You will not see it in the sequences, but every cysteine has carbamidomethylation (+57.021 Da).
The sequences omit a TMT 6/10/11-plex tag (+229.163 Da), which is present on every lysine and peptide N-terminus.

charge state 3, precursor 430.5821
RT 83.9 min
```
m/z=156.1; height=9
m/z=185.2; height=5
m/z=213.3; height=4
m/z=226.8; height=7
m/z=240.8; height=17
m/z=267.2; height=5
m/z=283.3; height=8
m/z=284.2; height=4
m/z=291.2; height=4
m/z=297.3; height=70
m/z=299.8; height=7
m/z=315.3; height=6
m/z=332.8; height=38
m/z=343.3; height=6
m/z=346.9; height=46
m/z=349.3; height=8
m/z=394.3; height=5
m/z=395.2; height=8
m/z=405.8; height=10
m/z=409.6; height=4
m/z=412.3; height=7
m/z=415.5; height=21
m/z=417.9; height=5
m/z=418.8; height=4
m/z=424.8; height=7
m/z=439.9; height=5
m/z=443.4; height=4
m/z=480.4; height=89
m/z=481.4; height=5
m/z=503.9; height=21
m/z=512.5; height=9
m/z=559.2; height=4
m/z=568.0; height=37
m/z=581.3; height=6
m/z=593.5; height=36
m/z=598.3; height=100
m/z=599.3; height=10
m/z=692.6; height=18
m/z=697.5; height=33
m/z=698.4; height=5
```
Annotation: y_4 at 598.3; b_2 at 480.4; b_3²⁺ at 297.3; b_4²⁺ at 346.9; b_7²⁺ at 568.0; b_3 at 593.5; y_5 at 697.5; b_6²⁺ at 503.9; b_4 at 692.6; b_2²⁺ at 240.8; y_4 M+1 at 599.3; y_6²⁺ at 405.8; y_1 at 156.1; y_5²⁺ at 349.3; y_3-NH3 at 395.2; y_4²⁺ at 299.8; y_3 at 412.3; y_4-NH3 at 581.3; b_1 at 343.3; a_1 at 315.3; b_2 M+1 at 481.4; b_5²⁺ at 439.9; y_5 M+1 at 698.4; y_3-H2O at 394.3; y_2-NH3 at 267.2
Assignment: LHLVWQQH (confidence 0.99)
Molecular formula: C58[13C]4H93N16[15N]O13
Theoretical neutral mass: 1288.7243 Da
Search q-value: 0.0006
Protein's organism: Homo sapiens
Neutral mass: 1288.724 Da
Termini: one end was not made by the enzyme

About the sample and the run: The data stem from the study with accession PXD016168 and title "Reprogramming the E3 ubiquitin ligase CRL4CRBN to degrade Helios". Biological source: Homo sapiens. Sample conditions: run type: fraction series; strain: Jurkat; material: cells; health: T-cell acute lymphoblastic leukemia cell line; time: 4 hours; tmt channels: vehicle (DMSO) x3, ALV1 1 µM, ALV2 1 µM; fraction: 19. Digestion was done with trypsin. The instrument in this experiment was Orbitrap Fusion Lumos; ions were fragmented by CID. Low-resolution MS/MS; allow 0.5 m/z on fragment masses.